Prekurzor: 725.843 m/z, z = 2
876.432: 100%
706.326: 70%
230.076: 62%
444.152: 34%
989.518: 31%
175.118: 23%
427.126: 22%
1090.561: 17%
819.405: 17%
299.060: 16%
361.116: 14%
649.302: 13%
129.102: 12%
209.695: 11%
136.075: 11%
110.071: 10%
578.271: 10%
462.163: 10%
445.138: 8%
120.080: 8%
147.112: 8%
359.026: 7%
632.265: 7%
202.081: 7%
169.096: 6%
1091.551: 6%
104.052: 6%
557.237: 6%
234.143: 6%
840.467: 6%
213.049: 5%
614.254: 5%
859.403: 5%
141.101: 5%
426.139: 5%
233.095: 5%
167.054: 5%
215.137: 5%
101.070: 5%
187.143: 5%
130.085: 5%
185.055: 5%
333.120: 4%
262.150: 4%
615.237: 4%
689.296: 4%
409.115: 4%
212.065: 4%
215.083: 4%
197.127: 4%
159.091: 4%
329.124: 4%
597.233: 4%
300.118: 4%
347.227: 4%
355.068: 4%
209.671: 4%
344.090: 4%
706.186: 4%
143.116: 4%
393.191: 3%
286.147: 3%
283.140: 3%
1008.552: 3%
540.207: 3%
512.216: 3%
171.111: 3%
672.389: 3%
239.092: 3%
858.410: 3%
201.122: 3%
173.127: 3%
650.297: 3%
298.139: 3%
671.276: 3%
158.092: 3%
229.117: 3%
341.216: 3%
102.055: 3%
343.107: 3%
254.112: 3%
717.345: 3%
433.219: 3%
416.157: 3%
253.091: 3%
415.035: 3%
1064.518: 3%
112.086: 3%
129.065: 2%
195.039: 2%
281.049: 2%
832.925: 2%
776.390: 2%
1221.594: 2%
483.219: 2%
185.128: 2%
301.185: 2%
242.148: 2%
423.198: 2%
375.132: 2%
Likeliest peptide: DNMTIGIGAGQMSR
Match confidence: firm
Alternative assignments: none in contention
Formula: C57H99N19O21S2
Monoisotopic mass: 1449.6704 Da
Share of listed intensity explained: 66%
Fragment annotation: y9+ (876.432), y7+ (706.326), b2+ (230.076), b4-H2O+ (444.152), y10+ (989.518), y1+ (175.118), y11+ (1090.561), y8+ (819.405), b3+ (361.116), y6+ (649.302), y5+ (578.271), b4+ (462.163), b4-NH3+ (445.138), b6+ (632.265), a2+ (202.081), imm. M (104.052), b5-H2O+ (557.237), b2-NH3+ (213.049), b6-H2O+ (614.254), y9-NH3+ (859.403), internal-MT (233.095), internal-TI (215.137), imm. Q (101.070), internal-TI-CO (187.143), a3+ (333.120), y2+ (262.150), b6-NH3+ (615.237), y7-NH3+ (689.296), b2-H2O+ (212.065), internal-MT-H2O (215.083), internal-TI-H2O (197.127), b3-NH3+ (344.090), internal-IG-CO (143.116), y3+ (393.191), internal-IG (171.111), y1-NH3+ (158.092), internal-IGIG (341.216), b3-H2O+ (343.107), imm. R-NH3 (112.086), internal-GA (129.065), y12+ (1221.594), internal-IGA (242.148)

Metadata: The proteins underwent trypsin digestion. The experiment used Q Exactive HF-X as its mass spectrometer.